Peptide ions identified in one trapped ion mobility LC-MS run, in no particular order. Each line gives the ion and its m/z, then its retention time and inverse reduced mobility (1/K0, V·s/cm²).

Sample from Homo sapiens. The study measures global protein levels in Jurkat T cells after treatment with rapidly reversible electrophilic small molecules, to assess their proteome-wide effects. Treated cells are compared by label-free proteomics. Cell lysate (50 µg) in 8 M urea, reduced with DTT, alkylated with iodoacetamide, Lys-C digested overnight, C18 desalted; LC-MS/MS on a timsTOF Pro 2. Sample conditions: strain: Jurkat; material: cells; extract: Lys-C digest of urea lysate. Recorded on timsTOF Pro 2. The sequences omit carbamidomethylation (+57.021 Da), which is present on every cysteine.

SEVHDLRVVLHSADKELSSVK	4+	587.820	31.8	0.834
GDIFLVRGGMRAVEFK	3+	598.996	34.2	0.893
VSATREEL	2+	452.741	20.0	0.771
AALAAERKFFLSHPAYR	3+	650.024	19.4	0.899
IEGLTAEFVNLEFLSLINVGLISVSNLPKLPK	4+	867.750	56.7	1.069
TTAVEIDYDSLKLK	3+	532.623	33.3	0.814
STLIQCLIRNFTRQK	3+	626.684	43.8	0.831
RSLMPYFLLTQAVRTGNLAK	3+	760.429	41.7	1.027
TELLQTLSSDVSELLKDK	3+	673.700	51.2	0.903
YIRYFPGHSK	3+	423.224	20.7	0.720
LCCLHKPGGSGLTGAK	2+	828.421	19.1	1.070
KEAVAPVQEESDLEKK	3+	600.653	20.2	0.888
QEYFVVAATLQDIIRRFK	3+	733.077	51.4	0.934
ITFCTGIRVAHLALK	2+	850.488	33.7	1.125
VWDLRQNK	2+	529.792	22.6	0.848
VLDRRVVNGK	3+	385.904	15.1	0.718
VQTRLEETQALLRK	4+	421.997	25.1	0.724
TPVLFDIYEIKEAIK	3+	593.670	44.5	0.838
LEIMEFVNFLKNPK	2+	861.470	48.0	1.147
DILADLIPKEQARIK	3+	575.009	37.4	0.839
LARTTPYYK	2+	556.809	18.7	0.877
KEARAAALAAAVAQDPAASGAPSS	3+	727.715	27.9	0.891
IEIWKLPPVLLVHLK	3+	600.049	45.3	0.885
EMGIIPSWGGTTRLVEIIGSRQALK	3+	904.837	44.4	1.123
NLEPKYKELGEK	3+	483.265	20.2	0.790
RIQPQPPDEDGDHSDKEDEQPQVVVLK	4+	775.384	25.4	0.961
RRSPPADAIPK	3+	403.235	15.9	0.752
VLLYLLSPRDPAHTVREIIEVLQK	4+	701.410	49.7	0.898
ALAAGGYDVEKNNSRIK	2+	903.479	20.9	1.122
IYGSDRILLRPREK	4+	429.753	23.6	0.720
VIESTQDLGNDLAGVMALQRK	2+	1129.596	39.3	1.246
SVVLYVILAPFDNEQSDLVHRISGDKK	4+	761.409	46.0	0.856
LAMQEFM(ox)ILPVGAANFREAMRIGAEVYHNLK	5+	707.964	50.6	0.914
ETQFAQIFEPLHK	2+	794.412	37.5	1.037
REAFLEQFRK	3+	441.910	25.5	0.746
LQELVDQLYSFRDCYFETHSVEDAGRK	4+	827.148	39.7	0.965
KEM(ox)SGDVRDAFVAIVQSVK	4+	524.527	40.1	0.793
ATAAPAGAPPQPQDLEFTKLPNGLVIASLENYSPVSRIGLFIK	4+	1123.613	52.7	1.221
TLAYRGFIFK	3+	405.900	33.8	0.734
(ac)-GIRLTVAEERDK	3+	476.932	28.4	0.753
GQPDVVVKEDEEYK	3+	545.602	22.4	0.805
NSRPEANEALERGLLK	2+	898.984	25.2	1.091
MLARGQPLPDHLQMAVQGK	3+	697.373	28.6	0.905
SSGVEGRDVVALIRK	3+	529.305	27.3	0.813